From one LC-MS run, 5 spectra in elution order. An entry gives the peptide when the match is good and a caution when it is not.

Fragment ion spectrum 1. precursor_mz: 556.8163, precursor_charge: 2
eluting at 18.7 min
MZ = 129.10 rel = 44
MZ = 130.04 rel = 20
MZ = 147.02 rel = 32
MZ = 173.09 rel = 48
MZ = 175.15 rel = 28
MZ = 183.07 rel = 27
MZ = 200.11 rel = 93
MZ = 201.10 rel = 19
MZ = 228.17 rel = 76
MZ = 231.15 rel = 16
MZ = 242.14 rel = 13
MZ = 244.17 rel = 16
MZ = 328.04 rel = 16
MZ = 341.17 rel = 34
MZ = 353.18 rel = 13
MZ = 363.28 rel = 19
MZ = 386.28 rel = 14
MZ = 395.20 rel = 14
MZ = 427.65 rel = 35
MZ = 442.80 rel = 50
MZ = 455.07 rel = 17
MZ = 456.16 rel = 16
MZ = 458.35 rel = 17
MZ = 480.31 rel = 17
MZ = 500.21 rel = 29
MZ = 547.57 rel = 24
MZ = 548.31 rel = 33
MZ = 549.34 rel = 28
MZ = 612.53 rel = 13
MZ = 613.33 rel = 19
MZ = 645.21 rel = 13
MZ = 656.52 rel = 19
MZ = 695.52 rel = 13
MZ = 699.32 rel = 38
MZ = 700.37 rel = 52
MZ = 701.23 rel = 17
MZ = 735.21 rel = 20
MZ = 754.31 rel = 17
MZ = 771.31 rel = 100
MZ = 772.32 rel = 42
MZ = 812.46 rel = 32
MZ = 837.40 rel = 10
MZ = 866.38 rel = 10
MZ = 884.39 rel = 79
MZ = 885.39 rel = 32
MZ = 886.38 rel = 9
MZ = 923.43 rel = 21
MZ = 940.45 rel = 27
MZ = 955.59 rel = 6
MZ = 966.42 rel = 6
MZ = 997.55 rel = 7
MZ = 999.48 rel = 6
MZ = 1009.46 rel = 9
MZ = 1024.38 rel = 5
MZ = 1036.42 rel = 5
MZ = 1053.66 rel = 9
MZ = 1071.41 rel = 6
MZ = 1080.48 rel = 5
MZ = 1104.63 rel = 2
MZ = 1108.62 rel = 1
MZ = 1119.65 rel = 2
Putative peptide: NLLASLHTSR at M+1
How sure: 99%
Close rivals: none found
Explained intensity: 54%; Bonds covered: 8 of 9; Neutral mass: 1111.618 Da (M+1 peak)
Peaks accounted for: {"175.15": "y1", "200.11": "a2", "228.17": "b2", "244.17": "y2-18", "341.17": "b3", "363.28": "y3", "386.28": "y7(2+)", "395.20": "b4-17", "442.80": "y8(2+)", "500.21": "y4", "547.57": "p-18(2+)", "612.53": "b6", "613.33": "y5", "700.37": "y6", "701.23": "y6+i", "754.31": "y7-17", "771.31": "y7", "772.32": "y7+i", "866.38": "y8-18", "884.39": "y8", "885.39": "y8+i", "997.55": "y9"}

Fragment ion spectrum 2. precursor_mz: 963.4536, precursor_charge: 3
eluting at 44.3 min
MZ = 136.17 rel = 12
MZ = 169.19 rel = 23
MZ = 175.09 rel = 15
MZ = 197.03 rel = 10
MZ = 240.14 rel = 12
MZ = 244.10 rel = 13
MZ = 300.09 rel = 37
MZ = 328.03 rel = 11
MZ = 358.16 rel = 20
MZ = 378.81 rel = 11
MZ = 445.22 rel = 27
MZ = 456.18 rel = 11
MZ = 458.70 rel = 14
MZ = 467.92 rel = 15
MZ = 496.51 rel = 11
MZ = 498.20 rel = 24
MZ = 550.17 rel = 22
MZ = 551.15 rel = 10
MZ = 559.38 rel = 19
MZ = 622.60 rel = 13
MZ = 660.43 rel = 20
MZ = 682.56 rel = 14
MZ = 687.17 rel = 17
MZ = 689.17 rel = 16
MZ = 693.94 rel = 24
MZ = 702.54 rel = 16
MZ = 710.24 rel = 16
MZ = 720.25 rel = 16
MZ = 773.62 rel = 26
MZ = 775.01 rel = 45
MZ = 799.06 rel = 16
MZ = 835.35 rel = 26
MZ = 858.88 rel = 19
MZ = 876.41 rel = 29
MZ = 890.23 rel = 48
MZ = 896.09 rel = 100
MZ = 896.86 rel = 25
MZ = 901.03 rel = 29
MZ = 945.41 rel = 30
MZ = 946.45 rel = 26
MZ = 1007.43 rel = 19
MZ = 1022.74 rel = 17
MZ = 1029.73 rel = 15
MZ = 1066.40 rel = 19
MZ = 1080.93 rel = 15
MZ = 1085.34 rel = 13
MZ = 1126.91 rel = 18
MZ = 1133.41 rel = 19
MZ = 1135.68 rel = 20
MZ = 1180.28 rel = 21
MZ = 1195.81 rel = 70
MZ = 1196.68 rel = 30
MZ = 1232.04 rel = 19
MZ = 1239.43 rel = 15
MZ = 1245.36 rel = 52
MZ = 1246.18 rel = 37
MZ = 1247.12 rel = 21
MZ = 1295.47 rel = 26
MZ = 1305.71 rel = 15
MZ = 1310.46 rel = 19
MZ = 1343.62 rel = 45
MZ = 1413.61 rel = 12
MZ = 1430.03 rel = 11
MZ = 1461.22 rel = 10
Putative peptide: SDPVVSYRETVSEESSQMCLSKSPNK at M+1
How sure: 85%
Close rivals: none found
Explained intensity: 34%; Bonds covered: 9 of 25; Protein: Elongation factor 2 (eef2.1.L, Q7ZXP8); Organism: Xenopus laevis; Neutral mass: 2887.339 Da (M+1 peak)
Peaks accounted for: {"136.17": "imm Y", "175.09": "a2", "244.10": "y2-17", "300.09": "b3", "358.16": "y3", "445.22": "y4", "498.20": "b5", "660.43": "y6", "720.25": "y13(2+) or a7", "876.41": "y8", "896.09": "y24(3+)", "1007.43": "y9", "1195.81": "y21(2+)", "1245.36": "y22(2+)", "1343.62": "y24(2+)"}

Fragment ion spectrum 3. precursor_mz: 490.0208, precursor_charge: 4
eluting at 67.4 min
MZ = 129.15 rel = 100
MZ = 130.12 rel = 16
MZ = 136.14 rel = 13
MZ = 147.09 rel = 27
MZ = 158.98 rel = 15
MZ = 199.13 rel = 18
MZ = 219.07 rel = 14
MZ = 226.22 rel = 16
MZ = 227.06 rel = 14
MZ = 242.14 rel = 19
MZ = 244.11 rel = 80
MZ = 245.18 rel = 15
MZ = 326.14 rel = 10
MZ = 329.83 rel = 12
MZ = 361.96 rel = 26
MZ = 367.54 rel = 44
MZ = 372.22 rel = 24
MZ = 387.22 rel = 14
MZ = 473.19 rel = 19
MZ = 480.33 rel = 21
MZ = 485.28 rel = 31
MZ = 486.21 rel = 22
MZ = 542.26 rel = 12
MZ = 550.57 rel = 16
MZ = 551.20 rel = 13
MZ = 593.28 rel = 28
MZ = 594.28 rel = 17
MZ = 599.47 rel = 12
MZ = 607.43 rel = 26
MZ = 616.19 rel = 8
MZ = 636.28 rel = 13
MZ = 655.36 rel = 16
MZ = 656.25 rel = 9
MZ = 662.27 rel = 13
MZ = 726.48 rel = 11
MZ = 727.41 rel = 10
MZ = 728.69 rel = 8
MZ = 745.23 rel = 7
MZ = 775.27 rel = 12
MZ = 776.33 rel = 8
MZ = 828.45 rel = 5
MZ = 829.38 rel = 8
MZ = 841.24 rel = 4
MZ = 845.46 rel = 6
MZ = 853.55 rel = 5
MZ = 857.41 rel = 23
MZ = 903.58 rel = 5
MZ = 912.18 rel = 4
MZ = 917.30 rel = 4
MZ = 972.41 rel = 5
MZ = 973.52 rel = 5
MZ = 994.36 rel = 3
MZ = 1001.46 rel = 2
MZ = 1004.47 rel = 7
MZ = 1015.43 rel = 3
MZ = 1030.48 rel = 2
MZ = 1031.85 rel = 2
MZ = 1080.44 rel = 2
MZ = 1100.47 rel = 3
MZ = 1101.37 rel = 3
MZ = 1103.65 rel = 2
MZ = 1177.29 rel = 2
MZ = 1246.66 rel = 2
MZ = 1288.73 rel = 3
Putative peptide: AGTHILC[+31.9898]IKDM[+15.9949]AGLLKPK
How sure: 90%
Close rivals: none found
Error: +0.2 ppm; Explained intensity: 43%; Bonds covered: 8 of 17; Neutral mass: 1956.054 Da
Peaks accounted for: {"129.15": "b2 or y1-18", "147.09": "y1", "244.11": "y2", "372.22": "y3", "480.33": "b5", "485.28": "y4", "593.28": "b6", "607.43": "b11-18(2+)", "616.19": "b11(2+)", "655.36": "y6", "726.48": "y7", "857.41": "b16(2+)"}

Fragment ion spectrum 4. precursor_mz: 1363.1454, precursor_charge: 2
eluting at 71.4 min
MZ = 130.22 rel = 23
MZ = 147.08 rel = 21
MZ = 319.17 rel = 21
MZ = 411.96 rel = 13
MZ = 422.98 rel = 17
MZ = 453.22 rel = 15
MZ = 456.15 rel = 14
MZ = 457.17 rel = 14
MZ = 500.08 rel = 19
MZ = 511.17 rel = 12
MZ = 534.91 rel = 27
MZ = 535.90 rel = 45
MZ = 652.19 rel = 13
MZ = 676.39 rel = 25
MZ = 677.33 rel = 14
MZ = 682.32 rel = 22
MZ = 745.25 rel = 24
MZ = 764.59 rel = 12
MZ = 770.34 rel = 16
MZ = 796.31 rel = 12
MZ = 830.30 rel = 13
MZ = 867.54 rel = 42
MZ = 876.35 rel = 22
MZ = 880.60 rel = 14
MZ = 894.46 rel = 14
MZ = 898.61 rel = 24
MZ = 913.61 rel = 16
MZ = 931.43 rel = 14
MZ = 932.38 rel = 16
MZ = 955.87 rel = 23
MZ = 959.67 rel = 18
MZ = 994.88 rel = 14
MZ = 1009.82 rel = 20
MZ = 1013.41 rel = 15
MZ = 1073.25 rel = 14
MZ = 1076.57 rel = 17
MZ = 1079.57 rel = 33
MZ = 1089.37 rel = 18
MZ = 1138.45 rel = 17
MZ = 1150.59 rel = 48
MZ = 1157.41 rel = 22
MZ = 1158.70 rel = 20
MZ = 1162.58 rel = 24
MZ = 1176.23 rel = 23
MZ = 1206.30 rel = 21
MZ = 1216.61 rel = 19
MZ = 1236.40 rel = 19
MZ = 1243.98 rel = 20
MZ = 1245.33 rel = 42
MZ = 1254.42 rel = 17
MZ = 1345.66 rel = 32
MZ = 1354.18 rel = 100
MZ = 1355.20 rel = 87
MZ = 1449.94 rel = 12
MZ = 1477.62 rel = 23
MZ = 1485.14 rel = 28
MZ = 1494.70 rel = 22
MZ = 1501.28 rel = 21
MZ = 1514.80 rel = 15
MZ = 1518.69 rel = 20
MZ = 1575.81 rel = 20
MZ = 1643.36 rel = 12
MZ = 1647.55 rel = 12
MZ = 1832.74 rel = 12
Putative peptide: HTGPGILSMANAGSNTN[+0.9840]GSQFFICTAK
How sure: 35%
Close rivals: HTGPGILSMANAGSNTNGSQ[+0.9840]FFICTAK (10%)
Neutral mass: 2724.276 Da
Peaks accounted for, taking the likeliest candidate: {"147.08": "y1", "319.17": "y3", "676.39": "b7", "677.33": "b7+i", "682.32": "y6", "876.35": "b9-18", "894.46": "b9", "1079.57": "b11", "1138.45": "y22(2+)", "1150.59": "b12", "1216.61": "y11", "1243.98": "y25(2+)", "1354.18": "p-18(2+)", "1518.69": "y14", "1575.81": "y15"}

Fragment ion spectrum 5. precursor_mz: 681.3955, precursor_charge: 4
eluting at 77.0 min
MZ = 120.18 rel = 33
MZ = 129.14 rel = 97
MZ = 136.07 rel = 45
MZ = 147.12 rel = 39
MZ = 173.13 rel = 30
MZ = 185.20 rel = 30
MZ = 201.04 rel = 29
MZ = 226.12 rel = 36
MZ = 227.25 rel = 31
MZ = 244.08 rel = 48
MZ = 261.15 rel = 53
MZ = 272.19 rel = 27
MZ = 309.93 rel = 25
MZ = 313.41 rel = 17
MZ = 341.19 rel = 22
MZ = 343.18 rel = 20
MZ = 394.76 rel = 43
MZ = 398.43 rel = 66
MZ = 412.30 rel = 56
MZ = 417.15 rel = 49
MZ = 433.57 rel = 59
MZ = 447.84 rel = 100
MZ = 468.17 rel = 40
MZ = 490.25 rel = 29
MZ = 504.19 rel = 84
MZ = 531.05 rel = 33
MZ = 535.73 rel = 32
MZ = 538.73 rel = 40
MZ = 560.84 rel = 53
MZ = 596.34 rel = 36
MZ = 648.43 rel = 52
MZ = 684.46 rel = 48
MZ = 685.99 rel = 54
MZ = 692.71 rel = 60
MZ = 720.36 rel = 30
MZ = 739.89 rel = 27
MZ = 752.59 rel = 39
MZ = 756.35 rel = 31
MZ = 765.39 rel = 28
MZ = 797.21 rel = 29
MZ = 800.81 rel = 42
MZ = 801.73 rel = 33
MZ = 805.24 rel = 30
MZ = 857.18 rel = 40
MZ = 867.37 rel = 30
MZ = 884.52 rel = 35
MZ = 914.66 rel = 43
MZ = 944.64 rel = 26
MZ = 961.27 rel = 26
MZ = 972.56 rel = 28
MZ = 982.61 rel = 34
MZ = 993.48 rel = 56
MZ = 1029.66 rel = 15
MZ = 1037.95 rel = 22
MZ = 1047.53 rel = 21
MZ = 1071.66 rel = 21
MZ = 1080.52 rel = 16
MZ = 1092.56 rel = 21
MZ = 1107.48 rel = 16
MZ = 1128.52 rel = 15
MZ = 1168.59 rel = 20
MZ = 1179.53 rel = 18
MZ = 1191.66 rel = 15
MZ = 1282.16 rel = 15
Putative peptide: NGQTREHALLAFTLGVKQLIIGVNK at M+2
How sure: 99%
Close rivals: none found
Explained intensity: 40%; Bonds covered: 13 of 24; Neutral mass: 2721.553 Da (M+2 peak)
Peaks accounted for: {"120.18": "imm F", "129.14": "y1-18", "147.12": "y1", "201.04": "b4(2+)", "261.15": "y2", "272.19": "a3", "343.18": "y3-17", "412.30": "b7(2+)", "417.15": "y4", "447.84": "b8(2+)", "504.19": "b9(2+)", "560.84": "b10(2+)", "596.34": "b11(2+)", "720.36": "b13(2+)", "756.35": "y7", "765.39": "y14(2+)", "800.81": "y15(2+)", "805.24": "b15(2+) or b7-18", "884.52": "y8", "1092.56": "a10", "1168.59": "y11", "1191.66": "b11"}

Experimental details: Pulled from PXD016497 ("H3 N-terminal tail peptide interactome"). Biological source: Xenopus laevis. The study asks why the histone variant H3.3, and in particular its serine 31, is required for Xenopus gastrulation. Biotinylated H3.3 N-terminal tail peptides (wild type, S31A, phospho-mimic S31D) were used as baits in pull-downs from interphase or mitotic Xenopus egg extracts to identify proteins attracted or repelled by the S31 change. Sample conditions: material: egg extract; extract: biotinylated H3.3 N-terminal tail peptide pull-down, streptavidin beads. Protease: trypsin. Acquisition: HCD on Orbitrap Fusion. Fragment masses are of low resolution, good to about 0.5 m/z.